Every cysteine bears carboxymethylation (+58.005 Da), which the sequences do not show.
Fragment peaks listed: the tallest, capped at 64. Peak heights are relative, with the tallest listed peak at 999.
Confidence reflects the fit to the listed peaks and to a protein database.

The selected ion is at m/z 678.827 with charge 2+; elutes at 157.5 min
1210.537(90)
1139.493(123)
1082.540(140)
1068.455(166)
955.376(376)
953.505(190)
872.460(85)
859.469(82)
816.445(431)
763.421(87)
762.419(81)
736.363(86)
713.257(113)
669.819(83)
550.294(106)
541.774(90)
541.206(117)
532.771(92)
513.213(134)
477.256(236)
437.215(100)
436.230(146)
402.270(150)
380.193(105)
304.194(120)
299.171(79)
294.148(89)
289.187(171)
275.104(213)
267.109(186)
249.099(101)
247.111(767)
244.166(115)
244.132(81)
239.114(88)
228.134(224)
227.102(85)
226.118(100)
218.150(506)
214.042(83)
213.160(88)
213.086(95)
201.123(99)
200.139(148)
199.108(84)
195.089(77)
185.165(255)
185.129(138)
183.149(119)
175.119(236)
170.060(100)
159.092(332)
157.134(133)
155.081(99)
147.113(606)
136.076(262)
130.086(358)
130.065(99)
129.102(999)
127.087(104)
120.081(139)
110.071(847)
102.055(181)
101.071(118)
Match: CIEHGDLELAAK, 0.99
Chemical formula: C57H93N15O21S
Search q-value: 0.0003
Precursor neutral mass: 1355.639 Da
Order not fixed by the main ion series: C1-I2, G5-D6, L7-E8
Peak identities:
* 129.10 = y1-H2O
* 110.07 = immonium H
* 247.11 = a2
* 147.11 = y1
* 218.15 = y2
* 816.45 = y8
* 955.38 = b8
* 130.09 = y1-NH3
* 477.26 = y9²⁺
* 275.10 = b2
* 953.51 = y9
* 267.11 = int. EH
* 102.06 = immonium E
* 289.19 = y3
* 1068.46 = b9
* 402.27 = y4
* 200.14 = y2-H2O
* 1082.54 = y10
* 185.13 = int. LA
* 513.21 = a4
* 157.13 = int. LA-CO
* 1139.49 = b10
* 541.21 = b4
* 713.26 = b6
* 380.19 = int. IEH
* 249.10 = int. EH-H2O
* 437.22 = int. IEHG
* 201.12 = y2-NH3
* 532.77 = y10-H2O²⁺
* 1210.54 = b11
* 541.77 = y10²⁺
* 239.11 = int. EH-CO
* 669.82 = parent-H2O²⁺
* 195.09 = int. HG

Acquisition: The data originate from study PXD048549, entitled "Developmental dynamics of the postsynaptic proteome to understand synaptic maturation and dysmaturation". The study's record names Callithrix jacchus and Mus musculus. Proteins were cut into peptides with trypsin. The mass spectrometer used was Q Exactive HF-X, with HCD as the fragmentation method.